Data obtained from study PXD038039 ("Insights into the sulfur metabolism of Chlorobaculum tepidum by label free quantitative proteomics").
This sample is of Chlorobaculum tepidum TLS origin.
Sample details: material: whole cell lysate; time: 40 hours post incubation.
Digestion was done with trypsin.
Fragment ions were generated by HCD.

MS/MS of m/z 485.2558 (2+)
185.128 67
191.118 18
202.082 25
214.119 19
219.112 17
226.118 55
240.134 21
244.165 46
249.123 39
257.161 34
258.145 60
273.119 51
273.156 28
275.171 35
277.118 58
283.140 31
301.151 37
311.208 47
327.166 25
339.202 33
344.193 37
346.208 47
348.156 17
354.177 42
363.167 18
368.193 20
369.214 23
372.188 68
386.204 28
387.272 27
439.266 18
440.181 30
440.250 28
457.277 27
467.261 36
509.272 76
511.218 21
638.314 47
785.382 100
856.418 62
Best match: LAFEYAQK
Certainty: 99%
Alternatives: none
Elemental formula: C46H68N10O13
Bonds covered: 6 of 7
Organism: Chlorobaculum tepidum
Observed mass: 968.497 Da
Order taken from the database: Q7-K8
Identified fragments: {"275.171": "y2", "346.208": "y3", "509.272": "y4", "638.314": "y5", "785.382": "y6", "856.418": "y7", "185.128": "b2", "257.161": "y2-H2O", "258.145": "y2-NH3", "348.156": "internal AFE", "363.167": "internal YAQ", "440.181": "internal FEY", "511.218": "internal AFEY"}